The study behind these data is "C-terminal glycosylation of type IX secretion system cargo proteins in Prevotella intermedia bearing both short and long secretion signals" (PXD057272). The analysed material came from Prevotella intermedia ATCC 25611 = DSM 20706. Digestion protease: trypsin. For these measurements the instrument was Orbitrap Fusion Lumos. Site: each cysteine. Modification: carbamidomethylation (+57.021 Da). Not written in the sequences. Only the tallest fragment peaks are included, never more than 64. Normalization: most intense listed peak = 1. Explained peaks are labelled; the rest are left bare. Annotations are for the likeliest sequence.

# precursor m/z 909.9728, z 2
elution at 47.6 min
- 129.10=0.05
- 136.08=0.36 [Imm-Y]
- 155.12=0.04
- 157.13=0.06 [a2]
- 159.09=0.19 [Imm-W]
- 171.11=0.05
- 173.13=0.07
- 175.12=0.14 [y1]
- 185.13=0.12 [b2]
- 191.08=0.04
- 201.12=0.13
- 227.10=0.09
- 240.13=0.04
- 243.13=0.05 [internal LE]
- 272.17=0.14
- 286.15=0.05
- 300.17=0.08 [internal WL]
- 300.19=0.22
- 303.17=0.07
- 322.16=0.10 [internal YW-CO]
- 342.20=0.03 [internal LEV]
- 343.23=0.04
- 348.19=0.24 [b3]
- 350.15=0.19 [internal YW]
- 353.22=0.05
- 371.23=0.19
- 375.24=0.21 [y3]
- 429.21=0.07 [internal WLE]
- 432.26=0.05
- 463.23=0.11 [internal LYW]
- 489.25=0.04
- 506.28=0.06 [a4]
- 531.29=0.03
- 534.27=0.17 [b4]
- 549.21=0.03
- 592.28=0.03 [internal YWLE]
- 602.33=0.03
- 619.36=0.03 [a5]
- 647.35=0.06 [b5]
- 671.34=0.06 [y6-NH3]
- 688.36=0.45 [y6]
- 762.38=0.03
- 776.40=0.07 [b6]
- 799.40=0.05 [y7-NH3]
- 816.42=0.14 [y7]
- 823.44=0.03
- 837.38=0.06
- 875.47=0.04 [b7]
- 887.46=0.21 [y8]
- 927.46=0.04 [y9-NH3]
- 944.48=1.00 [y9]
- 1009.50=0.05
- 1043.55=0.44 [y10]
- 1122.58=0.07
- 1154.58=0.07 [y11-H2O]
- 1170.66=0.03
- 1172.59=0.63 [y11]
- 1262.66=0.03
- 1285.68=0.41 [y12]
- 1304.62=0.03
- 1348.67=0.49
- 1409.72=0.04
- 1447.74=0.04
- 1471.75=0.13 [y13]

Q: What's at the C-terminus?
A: Residue: arginine (R).

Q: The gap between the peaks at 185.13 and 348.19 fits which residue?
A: The distance between the peaks is 163.06, which fits the residue mass of tyrosine (Y), 163.06.

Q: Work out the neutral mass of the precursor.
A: Evaluating 2 × (m/z − 1.00728) gives 1817.931 Da.

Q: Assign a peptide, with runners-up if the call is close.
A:
* ALYWLEVGAQPTDTVR, very high
Another precursor seems to contribute: SIVAVPEIGEVYEGTVR/2 at m/z 909.48, with b2 at 201.12 | b3 at 300.19 | b4 at 371.23 | y4 at 432.26 | y7 at 823.44 | y9 at 1009.50 | y10 at 1122.58 | y12 at 1348.67 | y13 at 1447.74